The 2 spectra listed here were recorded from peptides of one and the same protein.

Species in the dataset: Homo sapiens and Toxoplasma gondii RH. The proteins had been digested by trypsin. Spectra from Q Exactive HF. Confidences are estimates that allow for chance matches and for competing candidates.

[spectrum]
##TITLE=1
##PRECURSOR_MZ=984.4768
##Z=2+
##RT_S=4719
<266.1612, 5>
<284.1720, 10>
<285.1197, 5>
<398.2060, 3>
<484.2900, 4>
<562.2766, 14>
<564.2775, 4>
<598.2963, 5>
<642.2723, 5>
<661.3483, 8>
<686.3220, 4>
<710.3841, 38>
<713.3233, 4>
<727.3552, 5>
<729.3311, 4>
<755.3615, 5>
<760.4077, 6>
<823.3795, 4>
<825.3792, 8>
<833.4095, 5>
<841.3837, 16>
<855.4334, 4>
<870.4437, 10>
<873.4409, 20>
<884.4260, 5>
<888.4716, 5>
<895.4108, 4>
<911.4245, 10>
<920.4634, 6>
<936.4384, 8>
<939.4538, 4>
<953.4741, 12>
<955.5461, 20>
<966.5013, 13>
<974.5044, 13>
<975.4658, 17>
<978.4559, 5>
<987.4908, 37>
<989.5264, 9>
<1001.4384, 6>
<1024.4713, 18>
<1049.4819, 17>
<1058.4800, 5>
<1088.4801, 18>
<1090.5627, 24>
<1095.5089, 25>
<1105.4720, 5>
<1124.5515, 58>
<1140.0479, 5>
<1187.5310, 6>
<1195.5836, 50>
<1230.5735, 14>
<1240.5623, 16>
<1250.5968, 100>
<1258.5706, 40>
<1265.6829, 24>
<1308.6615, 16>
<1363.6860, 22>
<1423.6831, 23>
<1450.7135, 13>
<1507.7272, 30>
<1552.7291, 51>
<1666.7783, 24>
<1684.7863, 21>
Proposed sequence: GGTSIEDIAHNYPESIHK
Probability: 99%
Matched peaks: y2-H2O at 266.1612, y2 at 284.1720, b4-H2O at 285.1197, b5-H2O at 398.2060, y4 at 484.2900, internal PESIH at 564.2775, y10++ at 598.2963, b7-H2O at 642.2723, y6 at 710.3841, b8-H2O at 755.3615, y14++ at 833.4095, y7-H2O at 855.4334, y7 at 873.4409, b17++ at 911.4245, precursor-H2O++ at 975.4658, y8 at 987.4908, b11 at 1095.5089, y9 at 1124.5515, y10 at 1195.5836, a12 at 1230.5735, b12-H2O at 1240.5623, b12 at 1258.5706, y11 at 1308.6615, y12 at 1423.6831, y13 at 1552.7291, b16-H2O at 1666.7783, b16 at 1684.7863
Likely co-fragmented peptide: IGM[Oxidation]GSGSIC[Carbamidomethyl]TTQVVC[Carbamidomethyl]AVGR (2+), giving y5 at 562.2766, y6 at 661.3483, y8 at 888.4716, y9 at 989.5264, y10 at 1090.5627, y11 at 1250.5968, y12 at 1363.6860, y13 at 1450.7135, y14 at 1507.7272

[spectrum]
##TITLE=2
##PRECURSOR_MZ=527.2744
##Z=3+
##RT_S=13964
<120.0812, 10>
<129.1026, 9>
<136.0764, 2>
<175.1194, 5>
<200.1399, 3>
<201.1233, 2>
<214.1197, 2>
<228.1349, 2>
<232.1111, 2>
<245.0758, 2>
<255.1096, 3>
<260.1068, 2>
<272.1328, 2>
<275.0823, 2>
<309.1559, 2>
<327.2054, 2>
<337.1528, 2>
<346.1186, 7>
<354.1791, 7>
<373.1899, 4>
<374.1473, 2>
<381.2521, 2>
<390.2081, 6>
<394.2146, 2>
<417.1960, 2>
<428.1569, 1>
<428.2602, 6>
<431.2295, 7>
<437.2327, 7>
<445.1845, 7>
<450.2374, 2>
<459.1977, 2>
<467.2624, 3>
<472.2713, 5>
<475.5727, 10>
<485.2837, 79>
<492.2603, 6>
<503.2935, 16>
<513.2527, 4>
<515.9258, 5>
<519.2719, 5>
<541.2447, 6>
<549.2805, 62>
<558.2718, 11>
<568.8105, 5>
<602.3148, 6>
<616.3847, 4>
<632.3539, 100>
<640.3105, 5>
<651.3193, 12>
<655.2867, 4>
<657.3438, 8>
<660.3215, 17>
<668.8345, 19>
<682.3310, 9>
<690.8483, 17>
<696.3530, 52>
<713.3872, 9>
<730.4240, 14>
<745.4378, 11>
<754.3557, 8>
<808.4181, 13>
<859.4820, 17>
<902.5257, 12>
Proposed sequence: ANC[Carbamidomethyl]VLVNIFGGIM[Oxidation]R
Probability: 99%
Matched peaks: immonium F at 120.0812, y1 at 175.1194, internal GGI at 228.1349, internal LVN at 327.2054, b3 at 346.1186, internal C[Carbamidomethyl]VL at 373.1899, internal NC[Carbamidomethyl]V at 374.1473, b4-NH3 at 428.1569, y4-CH4SO at 428.2602, b4 at 445.1845, y5-CH4SO at 485.2837, y4 at 492.2603, b5-NH3 at 541.2447, y5 at 549.2805, b5 at 558.2718, y6-CH4SO at 632.3539, b6-NH3 at 640.3105, b6 at 657.3438, y6 at 696.3530, y7-CH4SO at 745.4378, b7-NH3 at 754.3557, y8-CH4SO at 859.4820

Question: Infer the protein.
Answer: Succinate--CoA ligase [ADP-forming] subunit beta, mitochondrial (BN1205_093800, A0A0F7V455, Toxoplasma gondii).

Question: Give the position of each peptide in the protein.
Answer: GGTSIEDIAHNYPESIHK (217-234), ANCVLVNIFGGIMR (399-412).

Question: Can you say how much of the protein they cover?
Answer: 6% of the protein: 32 of 498 residues.